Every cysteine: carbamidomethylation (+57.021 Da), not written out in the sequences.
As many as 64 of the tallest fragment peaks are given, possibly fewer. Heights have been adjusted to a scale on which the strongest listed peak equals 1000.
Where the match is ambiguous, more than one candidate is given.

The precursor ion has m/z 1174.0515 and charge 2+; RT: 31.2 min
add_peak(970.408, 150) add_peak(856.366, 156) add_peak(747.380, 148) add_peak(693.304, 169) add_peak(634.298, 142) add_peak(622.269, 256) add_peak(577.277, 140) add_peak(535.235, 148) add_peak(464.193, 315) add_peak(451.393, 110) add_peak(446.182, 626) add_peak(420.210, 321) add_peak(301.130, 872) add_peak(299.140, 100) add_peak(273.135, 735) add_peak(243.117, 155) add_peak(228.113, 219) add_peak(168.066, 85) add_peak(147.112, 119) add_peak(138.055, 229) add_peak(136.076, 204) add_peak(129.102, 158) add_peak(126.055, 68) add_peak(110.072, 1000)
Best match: HYYIGIIETTWNYASDSGEK
Posterior probability: 99%
Theoretical neutral mass: 2346.0804 Da
Error: +3.4 ppm
Explained intensity: 85%
Cleavages seen: 12 of 19
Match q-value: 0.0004
Species: Equus caballus
Measured neutral mass: 2346.088 Da
Labelled peaks:
add_peak(970.408, 150)(y9) add_peak(856.366, 156)(y8) add_peak(747.380, 148)(b6) add_peak(693.304, 169)(y7) add_peak(634.298, 142)(b5) add_peak(622.269, 256)(y6) add_peak(577.277, 140)(b4) add_peak(535.235, 148)(y5) add_peak(464.193, 315)(b3) add_peak(451.393, 110)(?) add_peak(446.182, 626)(b3-H2O) add_peak(420.210, 321)(y4) add_peak(301.130, 872)(b2) add_peak(299.140, 100)(?) add_peak(273.135, 735)(a2) add_peak(243.117, 155)(?) add_peak(228.113, 219)(?) add_peak(168.066, 85)(?) add_peak(147.112, 119)(y1) add_peak(138.055, 229)(?) add_peak(136.076, 204)(Y immonium) add_peak(129.102, 158)(y1-H2O) add_peak(126.055, 68)(?) add_peak(110.072, 1000)(H immonium)

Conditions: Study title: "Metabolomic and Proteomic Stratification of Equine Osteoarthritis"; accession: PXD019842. This sample is of Equus caballus origin. enzyme=trypsin. Spectra from Q Exactive.